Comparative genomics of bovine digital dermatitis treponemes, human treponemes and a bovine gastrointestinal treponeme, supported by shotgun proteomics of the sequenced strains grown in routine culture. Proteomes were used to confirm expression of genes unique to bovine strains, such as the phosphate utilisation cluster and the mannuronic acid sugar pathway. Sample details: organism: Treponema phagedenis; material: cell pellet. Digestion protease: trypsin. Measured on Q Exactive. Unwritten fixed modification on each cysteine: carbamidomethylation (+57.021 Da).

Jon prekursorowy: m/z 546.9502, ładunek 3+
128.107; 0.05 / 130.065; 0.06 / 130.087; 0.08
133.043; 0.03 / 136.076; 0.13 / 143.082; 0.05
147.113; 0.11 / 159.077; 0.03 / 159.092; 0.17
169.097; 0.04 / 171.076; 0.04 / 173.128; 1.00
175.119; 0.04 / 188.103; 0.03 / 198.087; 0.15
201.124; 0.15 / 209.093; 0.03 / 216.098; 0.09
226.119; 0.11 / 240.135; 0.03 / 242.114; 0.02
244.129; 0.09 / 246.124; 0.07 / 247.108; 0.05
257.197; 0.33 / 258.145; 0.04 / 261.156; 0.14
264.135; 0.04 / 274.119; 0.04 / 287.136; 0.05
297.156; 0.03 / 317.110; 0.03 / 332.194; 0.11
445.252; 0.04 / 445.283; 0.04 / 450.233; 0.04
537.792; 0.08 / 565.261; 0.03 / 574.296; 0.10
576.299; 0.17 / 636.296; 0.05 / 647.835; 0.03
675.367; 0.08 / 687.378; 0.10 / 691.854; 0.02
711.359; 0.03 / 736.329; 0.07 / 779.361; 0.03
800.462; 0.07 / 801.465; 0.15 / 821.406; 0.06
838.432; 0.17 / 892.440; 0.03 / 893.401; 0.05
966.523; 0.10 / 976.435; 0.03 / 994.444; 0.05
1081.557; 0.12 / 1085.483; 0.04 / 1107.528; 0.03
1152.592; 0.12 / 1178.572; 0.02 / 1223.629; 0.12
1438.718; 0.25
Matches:
- SLGSAAADKYETLANK, 0.99
Mods: none | Calculated mass: 1637.8261 Da | Error: +1.6 ppm | Matched intensity: 57% | Backbone bonds with an ion: 12 of 15 | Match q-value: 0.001 | Cleavage: one end was not made by the enzyme | Stretches of unproven order: S1-L2, E11-L13
Labelled peaks: [(147.113, "y1"), (261.156, "y2"), (332.194, "y3"), (675.367, "y6"), (838.432, "y7"), (966.523, "y8"), (1081.557, "y9"), (1152.592, "y10"), (1223.629, "y11"), (647.835, "y12 2+"), (1438.718, "y14"), (201.124, "b2"), (258.145, "b3"), (130.087, "y1-NH3"), (244.129, "y2-NH3"), (821.406, "y7-NH3"), (240.135, "b3-H2O"), (173.128, "a2"), (143.082, "int AA"), (159.077, "int SA"), (198.087, "int GSA-H2O"), (216.098, "int GSA"), (287.136, "int GSAA"), (136.076, "imm. Y")]